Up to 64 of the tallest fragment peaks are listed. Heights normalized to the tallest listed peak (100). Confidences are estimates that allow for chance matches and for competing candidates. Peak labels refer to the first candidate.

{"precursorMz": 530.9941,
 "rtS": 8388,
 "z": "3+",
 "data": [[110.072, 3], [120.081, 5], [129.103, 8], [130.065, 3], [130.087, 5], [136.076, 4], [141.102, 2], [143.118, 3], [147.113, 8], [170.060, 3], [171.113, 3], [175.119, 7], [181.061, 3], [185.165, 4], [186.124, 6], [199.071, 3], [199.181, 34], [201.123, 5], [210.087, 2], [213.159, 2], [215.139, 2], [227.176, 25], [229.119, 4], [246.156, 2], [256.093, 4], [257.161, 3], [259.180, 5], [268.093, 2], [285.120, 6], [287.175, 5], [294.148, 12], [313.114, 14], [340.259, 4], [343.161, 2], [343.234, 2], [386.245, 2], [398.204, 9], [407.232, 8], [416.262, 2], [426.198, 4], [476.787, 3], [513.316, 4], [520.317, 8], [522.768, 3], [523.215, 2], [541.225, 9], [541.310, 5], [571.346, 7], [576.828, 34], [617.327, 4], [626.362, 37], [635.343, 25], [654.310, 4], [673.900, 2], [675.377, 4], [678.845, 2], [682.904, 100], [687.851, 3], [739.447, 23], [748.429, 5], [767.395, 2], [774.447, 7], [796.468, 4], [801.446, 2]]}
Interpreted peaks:
ion	m/z
int. VA-CO	143.118
int. VA	171.113
y1	175.119
int. LV-CO	185.165
a2	199.181
int. LV	213.159
b2	227.176
y5^2	257.161
b3	340.259
y4	416.262
y9^2	476.787
y5	513.316
y10^2	541.310
y11^2	576.828
y12^2	626.362
y13-H2O^2	673.900
y13^2	682.904
y14^2	739.447
y8	796.468
Call: ILLVAERPSVPAGLR
Est. probability: 0.99
Mods: none
Calculated mass: 1589.9617 Da
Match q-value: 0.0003
From protein: RanBP21 (Ranbp21, Q9BP41)
Protein positions: 522-536
Species: Drosophila melanogaster
Observed mass: 1589.960 Da
Residues the ladder does not order: P8-V10, A12-L14

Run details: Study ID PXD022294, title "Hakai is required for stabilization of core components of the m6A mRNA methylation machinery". Species: Drosophila melanogaster. Conditions of this sample: strain: S2R+; material: cells; genotype: control knockdown (lacZ dsRNA). Proteolysis: trypsin. How were the spectra acquired? On Q Exactive Plus, using HCD.